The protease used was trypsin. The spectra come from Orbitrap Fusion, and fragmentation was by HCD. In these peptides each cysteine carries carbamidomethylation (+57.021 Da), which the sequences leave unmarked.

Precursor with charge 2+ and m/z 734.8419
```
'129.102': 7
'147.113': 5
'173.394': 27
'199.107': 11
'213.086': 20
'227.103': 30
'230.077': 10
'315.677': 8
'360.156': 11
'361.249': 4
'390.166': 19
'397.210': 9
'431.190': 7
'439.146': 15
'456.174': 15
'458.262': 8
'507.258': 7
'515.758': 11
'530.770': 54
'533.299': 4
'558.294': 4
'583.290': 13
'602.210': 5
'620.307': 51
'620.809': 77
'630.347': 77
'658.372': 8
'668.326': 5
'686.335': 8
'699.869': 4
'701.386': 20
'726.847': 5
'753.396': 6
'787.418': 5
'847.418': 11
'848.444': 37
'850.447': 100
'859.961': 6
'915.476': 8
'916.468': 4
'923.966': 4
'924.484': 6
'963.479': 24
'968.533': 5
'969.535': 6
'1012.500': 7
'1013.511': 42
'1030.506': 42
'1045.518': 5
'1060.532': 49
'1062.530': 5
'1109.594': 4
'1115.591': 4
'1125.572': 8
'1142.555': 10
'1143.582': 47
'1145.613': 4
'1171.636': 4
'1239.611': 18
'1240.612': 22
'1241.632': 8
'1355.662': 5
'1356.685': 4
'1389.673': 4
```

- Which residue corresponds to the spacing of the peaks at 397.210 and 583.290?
  The residue matching the gap of 186.080 is tryptophan (W), residue mass 186.079.

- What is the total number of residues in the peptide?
  It has 12 residues.

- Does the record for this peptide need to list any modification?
  Nope.

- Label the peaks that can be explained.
  147.113 is y1+ +K; 397.210 is y3+ +YS; 583.290 is y4+ +W; 753.396 is y6+ +GL; 850.447 is y7+ +P; 1013.511 is y8+ +Y; 507.258 is y8++; 1142.555 is y9+ +E; 1239.611 is y10+ +P; 620.307 is y10++; 230.077 is b2+ +DN; 456.174 is b4+ +PE; 129.102 is y1-H2O+; 668.326 is y11-H2O++; 439.146 is b4-NH3+; 602.210 is b5-NH3+; 390.166 is int. PEY; 620.809 is y10++ iso1; 1240.612 is y10+ iso1

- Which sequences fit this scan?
  1. DNPEYPGLWYSK 0.99

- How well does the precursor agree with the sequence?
  From the calculated m/z, 734.8408, an error of +1.5 ppm follows.

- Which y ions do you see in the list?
  y1, y3, y4, y6, y7, y8, y9 and y10.

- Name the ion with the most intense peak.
  The peak at m/z 850.447 belongs to y7+, i.e. the last 7 residues (PGLWYSK), charge 1+.

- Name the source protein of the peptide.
  SPBc2 prophage-derived glycosyltransferase SunS (sunS1, A0A0D8FWE2), residues 373 to 384.